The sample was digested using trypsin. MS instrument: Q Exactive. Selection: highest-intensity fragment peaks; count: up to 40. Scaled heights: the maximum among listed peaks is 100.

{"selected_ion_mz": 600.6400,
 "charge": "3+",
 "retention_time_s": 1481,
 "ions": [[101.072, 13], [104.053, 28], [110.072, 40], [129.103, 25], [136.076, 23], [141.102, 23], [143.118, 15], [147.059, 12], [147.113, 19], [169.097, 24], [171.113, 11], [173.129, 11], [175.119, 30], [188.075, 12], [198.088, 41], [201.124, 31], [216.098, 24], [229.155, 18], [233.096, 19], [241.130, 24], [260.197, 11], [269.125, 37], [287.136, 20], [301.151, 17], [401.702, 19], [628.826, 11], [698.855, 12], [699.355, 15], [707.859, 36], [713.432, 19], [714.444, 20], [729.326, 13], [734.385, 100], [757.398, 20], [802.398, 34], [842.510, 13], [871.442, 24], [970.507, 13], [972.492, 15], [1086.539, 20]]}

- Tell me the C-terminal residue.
  Arginine, written R.

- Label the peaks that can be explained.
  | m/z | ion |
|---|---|
| 110.072 | immonium H |
| 136.076 | immonium Y |
| 143.118 | int(AV-28) |
| 171.113 | int(AV) |
| 175.119 | y1 |
| 198.088 | b3-18 |
| 216.098 | b3 |
| 269.125 | b4-18 |
| 287.136 | b4 |
| 628.826 | y11(2+) |
| 698.855 | y13-18(2+) |
| 699.355 | y13-18(2+)+i |
| 707.859 | y13(2+) |
| 734.385 | y6 |
| 757.398 | y14(2+) |
| 871.442 | y7 |
| 972.492 | y8 |
| 1086.539 | y9 |

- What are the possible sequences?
  GGTAVGTGLNTHPEYAVR
Probability correct: 99%